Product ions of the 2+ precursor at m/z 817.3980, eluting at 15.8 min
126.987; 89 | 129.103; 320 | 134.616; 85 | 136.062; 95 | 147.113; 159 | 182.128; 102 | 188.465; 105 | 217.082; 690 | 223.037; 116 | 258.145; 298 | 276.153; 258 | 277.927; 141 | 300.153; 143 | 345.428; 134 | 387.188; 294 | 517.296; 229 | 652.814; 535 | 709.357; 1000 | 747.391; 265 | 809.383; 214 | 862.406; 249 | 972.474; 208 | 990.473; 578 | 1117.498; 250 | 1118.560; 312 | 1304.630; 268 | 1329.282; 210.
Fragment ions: 709.357: y(12) 2+, 217.082: b(2), 990.473: y(8), 652.814: y(11) 2+, 129.103: y(1)-H2O, 1118.560: y(9), 258.145: y(2)-H2O, 387.188: b(4), 1304.630: y(11), 747.391: y(6), 276.153: y(2), 1117.498: b(10), 862.406: y(7), 517.296: y(4), 972.474: y(8)-H2O, 147.113: y(1), 300.153: int(EIG)
Peptide: SEIGEKQDTELQEK 99%
Chemical formula: C67H112N18O29
Monoisotopic mass: 1632.7843 Da
Share of listed intensity explained: 82%
Protein match: Centrosomal protein of 170 kDa (CEP170, Q5SW79)
Precursor neutral mass: 1632.781 Da
Order not shown by the fragments: S1-E2, T9-E10, L11-Q12

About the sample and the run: The biological material was derived from Homo sapiens. Experimental condition: run type: fraction series; strain: Hep3B; material: cells; health: hepatocellular carcinoma; method: Q Exactive, data-dependent LC-MS/MS; fraction: fraction 9. Fragmentation was carried out by HCD.